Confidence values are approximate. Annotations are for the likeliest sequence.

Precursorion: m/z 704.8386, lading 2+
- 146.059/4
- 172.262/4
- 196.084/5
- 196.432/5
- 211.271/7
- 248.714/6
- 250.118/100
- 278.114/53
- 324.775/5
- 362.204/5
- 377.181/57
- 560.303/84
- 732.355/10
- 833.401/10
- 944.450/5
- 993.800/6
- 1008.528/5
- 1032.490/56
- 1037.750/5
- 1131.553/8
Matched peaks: y4 at 362.204, y6 at 560.303, y8 at 732.355, y9 at 833.401, y11 at 1032.490, y12 at 1131.553, b2 at 278.114, b3 at 377.181, a2 at 250.118
ID: NYVAQTGDPTGTGK
Est. probability: 0.90
Modified residues: none | Chemical formula: C59H93N17O23 | Calculated mass: 1407.6630 Da | Error: -0.3 ppm | Matched intensity: 87% | Bonds covered: 6 of 13 | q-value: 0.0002 | Protein match: Peptidyl-prolyl cis-trans isomerase sig-7 (sig-7, G5EEW6) | Position in protein: 48-61 | Taxon: Caenorhabditis elegans | Observed mass: 1407.663 Da | Order not fixed by the main ion series: N1-Y2, A4-Q5, G7-D8, P9-T10, G11-K14

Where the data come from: Source organism: Caenorhabditis elegans. Experimental condition: material: whole worm lysate, RNA bait pulldown; time: gravid adult; medium: NGM plates with E. coli HB101. The protein sample was treated with trypsin for digestion. Source instrument: Q Exactive. Fragment peaks have been charge-reduced to 1+ wherever their charge could be determined.